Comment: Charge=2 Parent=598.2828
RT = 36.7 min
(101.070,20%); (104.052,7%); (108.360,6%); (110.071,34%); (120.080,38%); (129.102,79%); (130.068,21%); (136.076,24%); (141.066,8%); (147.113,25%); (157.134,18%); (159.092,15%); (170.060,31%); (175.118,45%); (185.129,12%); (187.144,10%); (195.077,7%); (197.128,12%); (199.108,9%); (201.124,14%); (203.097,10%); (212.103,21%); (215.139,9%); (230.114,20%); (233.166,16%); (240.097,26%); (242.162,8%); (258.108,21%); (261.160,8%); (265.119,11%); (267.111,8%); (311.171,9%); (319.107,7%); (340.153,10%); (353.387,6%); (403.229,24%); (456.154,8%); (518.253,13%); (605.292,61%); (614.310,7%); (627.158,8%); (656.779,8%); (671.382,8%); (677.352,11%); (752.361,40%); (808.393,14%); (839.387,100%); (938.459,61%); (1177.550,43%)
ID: QEVSFSDIDR (prob. 99%)
Calculated monoisotopic mass: 1194.5517 Da
Precursor error: -0.5 ppm
Bond coverage: 7 of 9
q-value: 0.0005
Observed mass: 1194.551 Da
Cleavage: one end was not made by the enzyme
What each peak is: 101.070 a1, 120.080 imm. F, 175.118 y1, 230.114 a2, 240.097 b2-H2O, 258.108 b2, 340.153 b3-NH3, 403.229 y3, 518.253 y4, 605.292 y5, 752.361 y6, 839.387 y7, 938.459 y8

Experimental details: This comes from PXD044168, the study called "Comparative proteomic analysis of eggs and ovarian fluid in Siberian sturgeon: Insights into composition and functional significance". Sampled organism(s): Acipenser baerii. Proteolysis was carried out with trypsin. Run on Orbitrap Exploris 480.